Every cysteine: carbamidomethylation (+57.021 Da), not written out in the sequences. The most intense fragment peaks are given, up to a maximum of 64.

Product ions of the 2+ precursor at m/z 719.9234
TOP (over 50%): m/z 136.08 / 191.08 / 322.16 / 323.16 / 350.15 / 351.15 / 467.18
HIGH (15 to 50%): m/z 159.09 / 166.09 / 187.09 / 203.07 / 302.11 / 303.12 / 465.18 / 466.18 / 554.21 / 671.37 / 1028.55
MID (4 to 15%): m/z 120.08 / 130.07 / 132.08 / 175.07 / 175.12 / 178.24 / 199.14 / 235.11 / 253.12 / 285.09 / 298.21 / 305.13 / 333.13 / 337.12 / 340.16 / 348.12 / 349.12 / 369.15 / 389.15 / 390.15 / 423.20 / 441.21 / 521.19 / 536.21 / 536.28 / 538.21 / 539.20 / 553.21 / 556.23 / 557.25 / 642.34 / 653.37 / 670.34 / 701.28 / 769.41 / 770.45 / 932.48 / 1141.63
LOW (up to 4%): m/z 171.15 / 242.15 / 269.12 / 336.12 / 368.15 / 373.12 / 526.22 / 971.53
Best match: VVVIGGGNVAIDVAR - strong
Calculated monoisotopic mass: 1437.8304 Da; Precursor error: +1.3 ppm; Backbone bonds with an ion: 5 of 14; Observed mass: 1437.832 Da
Peak identities:
m/z 171.15: a2
m/z 175.12: y1
m/z 199.14: b2
m/z 298.21: b3
m/z 971.53: y10
m/z 1028.55: y11
m/z 1141.63: y12

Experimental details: The sample under study is from Moorella thermoacetica ATCC 39073. Sample details: strain: ATCC 39073. Cleavage enzyme: trypsin. Which instrument and fragmentation? Orbitrap Fusion Lumos and HCD.